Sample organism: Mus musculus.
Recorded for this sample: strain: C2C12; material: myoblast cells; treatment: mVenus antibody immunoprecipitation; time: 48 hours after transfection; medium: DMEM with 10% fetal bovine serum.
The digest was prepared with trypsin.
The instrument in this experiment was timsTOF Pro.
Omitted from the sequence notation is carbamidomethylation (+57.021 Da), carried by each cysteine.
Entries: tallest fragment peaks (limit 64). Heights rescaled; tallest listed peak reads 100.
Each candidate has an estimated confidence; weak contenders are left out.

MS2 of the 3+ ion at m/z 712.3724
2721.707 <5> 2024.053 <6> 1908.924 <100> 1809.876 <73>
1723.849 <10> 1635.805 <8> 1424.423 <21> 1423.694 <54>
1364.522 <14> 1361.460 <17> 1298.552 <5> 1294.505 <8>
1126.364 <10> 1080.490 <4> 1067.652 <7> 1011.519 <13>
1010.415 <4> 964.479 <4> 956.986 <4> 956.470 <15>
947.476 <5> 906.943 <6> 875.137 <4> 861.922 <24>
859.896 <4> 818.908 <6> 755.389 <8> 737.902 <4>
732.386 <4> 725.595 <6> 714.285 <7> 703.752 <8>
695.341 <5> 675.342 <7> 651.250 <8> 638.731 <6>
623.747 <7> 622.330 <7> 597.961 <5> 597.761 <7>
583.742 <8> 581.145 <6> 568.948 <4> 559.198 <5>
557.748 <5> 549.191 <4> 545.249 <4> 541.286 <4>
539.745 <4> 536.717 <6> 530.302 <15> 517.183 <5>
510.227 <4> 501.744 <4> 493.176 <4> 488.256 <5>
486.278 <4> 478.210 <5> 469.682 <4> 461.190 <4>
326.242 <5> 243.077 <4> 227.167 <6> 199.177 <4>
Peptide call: LLVSSEDYGRDLTGVQNLR (probable, 90%)
Mods: none | Theoretical neutral mass: 2134.1018 Da | Share of listed intensity explained: 38% | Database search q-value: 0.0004 | Taxon: Mus musculus
Peak identities: 1908.924 -> y17, 1809.876 -> y16, 861.922 -> y15²⁺, 530.302 -> y4, 1011.519 -> y18²⁺, 1635.805 -> y14, 326.242 -> b3, 964.479 -> b9, 199.177 -> a2